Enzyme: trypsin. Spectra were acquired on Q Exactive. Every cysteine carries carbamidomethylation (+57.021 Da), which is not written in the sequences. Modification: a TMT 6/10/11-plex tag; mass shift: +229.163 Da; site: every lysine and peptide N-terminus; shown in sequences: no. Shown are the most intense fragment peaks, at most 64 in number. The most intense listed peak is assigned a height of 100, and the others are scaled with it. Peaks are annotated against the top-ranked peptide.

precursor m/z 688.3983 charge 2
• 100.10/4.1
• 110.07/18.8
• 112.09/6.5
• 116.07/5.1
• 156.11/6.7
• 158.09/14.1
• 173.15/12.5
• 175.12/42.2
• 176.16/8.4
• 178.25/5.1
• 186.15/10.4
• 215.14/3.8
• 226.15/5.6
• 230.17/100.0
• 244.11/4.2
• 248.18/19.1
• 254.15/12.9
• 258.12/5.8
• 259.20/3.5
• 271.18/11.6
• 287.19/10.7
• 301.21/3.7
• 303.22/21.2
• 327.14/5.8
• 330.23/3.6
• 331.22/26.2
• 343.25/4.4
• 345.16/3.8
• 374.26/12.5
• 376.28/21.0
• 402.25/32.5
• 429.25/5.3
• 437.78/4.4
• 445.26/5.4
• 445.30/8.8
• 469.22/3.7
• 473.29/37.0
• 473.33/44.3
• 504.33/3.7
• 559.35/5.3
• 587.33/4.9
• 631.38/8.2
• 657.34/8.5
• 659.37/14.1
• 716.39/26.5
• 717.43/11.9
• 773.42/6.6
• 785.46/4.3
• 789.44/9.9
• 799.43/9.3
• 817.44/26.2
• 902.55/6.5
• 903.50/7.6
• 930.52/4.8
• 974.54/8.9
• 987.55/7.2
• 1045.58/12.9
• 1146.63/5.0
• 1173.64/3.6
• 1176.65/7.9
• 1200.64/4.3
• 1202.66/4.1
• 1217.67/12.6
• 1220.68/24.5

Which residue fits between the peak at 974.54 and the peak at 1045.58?
A difference of 71.04 is observed; it matches alanine (A), residue mass 71.04.

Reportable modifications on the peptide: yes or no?
The answer is no.

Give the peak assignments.
y(1) +R: 175.12
y(5): 559.35
y(7) +GT: 717.43
y(8) +W: 903.50
y(9) +A: 974.54
y(10) +A: 1045.58
b(1) +T: 331.22
b(2) +A: 402.25
b(3) +A: 473.29
b(4) +W: 659.37
b(5) +G: 716.39
b(6) +T: 817.44
b(7) +L: 930.52
b(8) +G: 987.55
y(1)-NH3: 158.09
y(2)-NH3: 271.18
y(4)-NH3: 429.25
b(6)-H2O: 799.43
a(1): 303.22
a(2): 374.26
a(3): 445.30
a(4): 631.38
a(6): 789.44
internal TL: 215.14
internal WG: 244.11
internal AW: 258.12
internal WGT-H2O: 327.14
internal WGT: 345.16
imm(R-NH3): 112.09
intact tag: 230.17

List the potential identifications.
* TAAWGTLGTLR - 99%

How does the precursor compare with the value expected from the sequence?
The mass error is -0.1 ppm, as the calculated m/z is 688.3984.

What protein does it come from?
Annexin A9 (ANXA9, O76027), residues 26 to 36.